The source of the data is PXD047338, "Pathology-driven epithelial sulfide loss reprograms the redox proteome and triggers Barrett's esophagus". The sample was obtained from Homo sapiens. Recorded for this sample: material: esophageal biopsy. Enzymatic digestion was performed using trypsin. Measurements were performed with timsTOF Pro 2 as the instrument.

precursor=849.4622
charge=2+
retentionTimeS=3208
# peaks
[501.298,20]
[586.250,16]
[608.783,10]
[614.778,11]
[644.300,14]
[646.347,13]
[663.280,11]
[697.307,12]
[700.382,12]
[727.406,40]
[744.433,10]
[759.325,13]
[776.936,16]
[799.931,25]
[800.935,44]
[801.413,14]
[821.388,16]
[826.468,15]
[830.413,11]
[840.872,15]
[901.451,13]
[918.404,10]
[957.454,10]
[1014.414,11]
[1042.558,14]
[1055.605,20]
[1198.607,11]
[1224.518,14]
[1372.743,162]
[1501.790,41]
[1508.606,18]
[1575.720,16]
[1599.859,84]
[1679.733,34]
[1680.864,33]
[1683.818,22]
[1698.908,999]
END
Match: VPEPGYTKVPEPGSIK [good, 90%]
Mods: none
Formula: C78H124N18O24
Monoisotopic mass: 1696.9036 Da
Bond coverage: 7 of 15
Protein match: Small proline-rich protein 3 (SPRR3, Q9UBC9)
Position in protein: 101-116
Species: Homo sapiens
Precursor neutral mass: 1696.910 Da
Order not fixed by the main ion series: P4-Y6, T7-K8, P10-E11, P12-K16
Labelled peaks:
501.298  y5
727.406  y7
826.468  y8
1055.605  y10
1372.743  y13
1501.790  y14
799.931  y15^2